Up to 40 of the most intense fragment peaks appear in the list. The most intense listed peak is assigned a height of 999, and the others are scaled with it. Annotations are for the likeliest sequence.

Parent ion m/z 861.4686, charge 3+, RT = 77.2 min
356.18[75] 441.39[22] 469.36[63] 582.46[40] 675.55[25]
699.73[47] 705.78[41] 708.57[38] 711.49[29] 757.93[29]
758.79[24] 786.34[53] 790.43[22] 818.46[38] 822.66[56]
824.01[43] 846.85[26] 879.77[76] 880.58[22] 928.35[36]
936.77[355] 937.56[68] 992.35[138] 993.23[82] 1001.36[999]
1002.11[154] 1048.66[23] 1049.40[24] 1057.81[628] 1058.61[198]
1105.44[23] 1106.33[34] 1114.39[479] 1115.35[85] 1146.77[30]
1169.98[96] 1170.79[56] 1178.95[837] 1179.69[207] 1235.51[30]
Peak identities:
y12++ 708.57
y13++ +V 757.93
y14++ +E 822.66
y15++ +N 879.77
y16++ +N 936.77
y17++ +E 1001.36
y19++ +LI 1114.39
y20++ +E 1178.95
y21++ +I 1235.51
y21+++ 824.01
b3 +IIE 356.18
b4 +L 469.36
b5 +I 582.46
b6 +E 711.49
y17-H2O++ 992.35
y18-H2O++ 1048.66
a4 441.39
y9 or y18++ 1057.81
y20-H2O++ or y20-NH3++ 1169.98
Putative peptide: IIELIENNEVETQEQLADLLKK
Match probability: 99%
Mods: none; Protein: Arginine repressor (argR, A0A1M6CFT7); Measured neutral mass: 2581.384 Da

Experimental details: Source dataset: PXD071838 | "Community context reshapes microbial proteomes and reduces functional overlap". Peptides were produced with trypsin as the protease. Fragmentation used: CID. MS2 resolution: low (0.5 m/z tolerance).